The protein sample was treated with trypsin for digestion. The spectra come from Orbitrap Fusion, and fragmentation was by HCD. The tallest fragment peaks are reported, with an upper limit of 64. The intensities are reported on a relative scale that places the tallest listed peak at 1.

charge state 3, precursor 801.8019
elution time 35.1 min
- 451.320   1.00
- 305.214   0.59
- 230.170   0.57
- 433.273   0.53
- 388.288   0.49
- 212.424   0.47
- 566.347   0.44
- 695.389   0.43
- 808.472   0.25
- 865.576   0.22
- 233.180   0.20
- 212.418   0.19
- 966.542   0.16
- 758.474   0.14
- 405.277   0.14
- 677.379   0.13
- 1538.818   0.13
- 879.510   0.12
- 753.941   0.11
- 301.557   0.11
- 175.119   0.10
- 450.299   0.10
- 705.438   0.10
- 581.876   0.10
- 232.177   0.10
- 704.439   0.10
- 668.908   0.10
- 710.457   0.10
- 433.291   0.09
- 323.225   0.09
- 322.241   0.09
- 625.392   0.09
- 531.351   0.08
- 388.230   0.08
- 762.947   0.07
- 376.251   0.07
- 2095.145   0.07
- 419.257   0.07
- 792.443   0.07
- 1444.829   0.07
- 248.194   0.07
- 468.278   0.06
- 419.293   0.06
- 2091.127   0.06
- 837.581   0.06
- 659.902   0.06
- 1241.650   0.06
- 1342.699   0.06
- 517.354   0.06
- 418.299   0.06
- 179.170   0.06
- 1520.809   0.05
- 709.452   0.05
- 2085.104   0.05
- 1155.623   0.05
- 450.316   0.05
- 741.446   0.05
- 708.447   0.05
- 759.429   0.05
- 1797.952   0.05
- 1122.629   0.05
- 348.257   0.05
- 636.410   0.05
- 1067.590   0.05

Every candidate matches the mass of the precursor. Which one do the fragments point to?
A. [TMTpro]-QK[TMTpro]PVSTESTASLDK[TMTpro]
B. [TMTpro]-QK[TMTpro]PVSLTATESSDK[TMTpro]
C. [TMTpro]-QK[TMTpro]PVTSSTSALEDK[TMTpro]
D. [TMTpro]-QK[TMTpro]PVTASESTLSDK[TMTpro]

C fits best.

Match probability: 99%
Interpreted peaks:
305.214,whole tag
405.277,a1
433.273,b1
433.291,b2 2+
451.320,y1
531.351,b4 2+
566.347,y2
581.876,b5 2+
625.392,b6 2+
659.902,b7-H2O 2+
668.908,b7 2+
677.379,y3-H2O
695.389,y3
753.941,b9-H2O 2+
762.947,b9 2+
808.472,y4
837.581,a2
865.576,b2
879.510,y5
966.542,y6
1067.590,y7
1241.650,y9
1342.699,y10
1520.809,y12-H2O
1538.818,y12